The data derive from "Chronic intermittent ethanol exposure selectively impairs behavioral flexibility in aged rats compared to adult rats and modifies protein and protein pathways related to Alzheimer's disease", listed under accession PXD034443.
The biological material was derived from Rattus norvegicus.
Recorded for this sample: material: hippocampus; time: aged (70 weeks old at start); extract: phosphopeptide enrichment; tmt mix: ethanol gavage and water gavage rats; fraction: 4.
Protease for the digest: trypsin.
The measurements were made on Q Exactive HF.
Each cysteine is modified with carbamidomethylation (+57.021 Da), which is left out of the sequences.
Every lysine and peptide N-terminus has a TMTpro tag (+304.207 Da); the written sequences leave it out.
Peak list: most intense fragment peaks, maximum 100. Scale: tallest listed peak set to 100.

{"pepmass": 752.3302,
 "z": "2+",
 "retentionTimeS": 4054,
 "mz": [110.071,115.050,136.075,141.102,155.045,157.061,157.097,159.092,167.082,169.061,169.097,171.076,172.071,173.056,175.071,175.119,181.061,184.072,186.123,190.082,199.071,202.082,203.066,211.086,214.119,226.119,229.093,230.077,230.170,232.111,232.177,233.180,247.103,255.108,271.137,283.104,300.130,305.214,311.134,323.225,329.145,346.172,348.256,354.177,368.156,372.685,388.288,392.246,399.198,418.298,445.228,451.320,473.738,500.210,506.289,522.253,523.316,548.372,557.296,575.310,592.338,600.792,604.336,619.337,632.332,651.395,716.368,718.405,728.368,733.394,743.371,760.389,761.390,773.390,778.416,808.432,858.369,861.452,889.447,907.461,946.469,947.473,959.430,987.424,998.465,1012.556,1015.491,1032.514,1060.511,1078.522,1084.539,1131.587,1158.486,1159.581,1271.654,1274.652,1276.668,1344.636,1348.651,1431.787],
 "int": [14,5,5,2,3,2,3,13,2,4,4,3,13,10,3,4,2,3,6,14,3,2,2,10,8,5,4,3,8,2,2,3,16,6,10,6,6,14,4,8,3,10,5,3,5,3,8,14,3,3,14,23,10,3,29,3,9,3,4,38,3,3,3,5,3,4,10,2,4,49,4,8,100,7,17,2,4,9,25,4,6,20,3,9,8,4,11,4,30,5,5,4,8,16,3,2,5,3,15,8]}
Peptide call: SNS[Phospho]WQGNVGGN
Reliability: confident, 99%
Runners-up: none
Mods: phosphorylation on S3; Elemental formula: C53[13C]7H92N17[15N]2O24P; Precursor error: -1.1 ppm; Bond coverage: 6 of 10; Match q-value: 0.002; Cleavage: one end was not made by the enzyme; Residues whose order the peaks leave open: S3-Q5, G6-N7, G10-N11
Peak annotations: {"761.390": "b4-H3PO4+", "575.310": "b3-H3PO4+", "1060.511": "b7-H3PO4+", "506.289": "b2+", "889.447": "b5-H3PO4+", "247.103": "y3+", "1159.581": "b8-H3PO4+", "190.082": "y2+", "305.214": "cleaved tag", "392.246": "b1+", "172.071": "y2-H2O+", "159.092": "imm(W)", "173.056": "y2-NH3+", "346.172": "y4+", "987.424": "b5+", "1158.486": "b7+", "214.119": "internal NV", "946.469": "b6-H3PO4+", "186.123": "internal NV-CO", "300.130": "internal QGN", "115.050": "y1-H2O+", "229.093": "y3-H2O+", "230.077": "y3-NH3+", "329.145": "y4-NH3+", "959.430": "a5+", "157.097": "internal VG", "399.198": "internal QGNV", "500.210": "y6-NH3+"}